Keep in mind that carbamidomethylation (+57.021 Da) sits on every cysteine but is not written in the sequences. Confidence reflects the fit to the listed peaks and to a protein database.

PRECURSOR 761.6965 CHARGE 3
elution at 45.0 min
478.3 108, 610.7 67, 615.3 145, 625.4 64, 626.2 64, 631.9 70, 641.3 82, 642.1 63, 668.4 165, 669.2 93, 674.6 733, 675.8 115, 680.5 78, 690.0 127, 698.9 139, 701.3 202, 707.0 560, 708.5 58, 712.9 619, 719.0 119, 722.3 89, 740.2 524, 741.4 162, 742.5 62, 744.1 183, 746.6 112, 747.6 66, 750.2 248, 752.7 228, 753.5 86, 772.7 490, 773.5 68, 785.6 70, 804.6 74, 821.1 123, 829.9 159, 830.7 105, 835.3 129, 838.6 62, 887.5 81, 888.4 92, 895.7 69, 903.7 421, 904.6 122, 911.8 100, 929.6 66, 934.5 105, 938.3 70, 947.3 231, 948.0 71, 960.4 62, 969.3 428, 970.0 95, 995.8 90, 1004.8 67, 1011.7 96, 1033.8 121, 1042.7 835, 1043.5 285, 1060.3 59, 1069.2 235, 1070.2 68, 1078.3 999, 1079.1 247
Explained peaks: 478.3 y4, 615.3 y5, 934.5 y8, 772.7 y13(2+), 829.9 y14(2+), 887.5 y15(2+), 969.3 y16(2+), 1042.7 y17(2+), 1078.3 y18(2+), 625.4 b5, 740.2 b6, 785.6 b13(2+), 903.7 b15(2+), 947.3 b16(2+), 674.6 b17(3+), 712.9 b18(3+), 722.3 b6-H2O, 741.4 b6 13C
Call: KAFYDDNRPIEYGVHSKDE (99%)
Modified residues: none
Theoretical neutral mass: 2282.0604 Da
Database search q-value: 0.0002
Protein: Uncharacterized protein (NWMN_1398, A0A0H3KCU1)
Protein positions: 291-309
Organism: Staphylococcus aureus
Stretches of unproven order: N7-E11, Y12-G13

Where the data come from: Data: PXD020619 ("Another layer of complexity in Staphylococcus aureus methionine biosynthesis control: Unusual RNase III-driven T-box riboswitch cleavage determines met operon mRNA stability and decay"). Source organism: Staphylococcus aureus subsp. aureus str. Newman. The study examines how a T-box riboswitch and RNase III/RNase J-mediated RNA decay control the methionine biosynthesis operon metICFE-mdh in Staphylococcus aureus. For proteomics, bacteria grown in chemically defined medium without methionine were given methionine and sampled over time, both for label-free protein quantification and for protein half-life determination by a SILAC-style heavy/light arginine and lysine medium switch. Experimental condition: strain: Newman; material: cells; medium: chemically defined medium without methionine; treatment: methionine addition after methionine deprivation; dose: 10 mM methionine; time: 60 min after methionine addition; method: Orbitrap Elite, label-free. The protein sample was treated with trypsin for digestion. Fragmentation was done with CID. The fragment scans are low resolution (about ±0.5 m/z).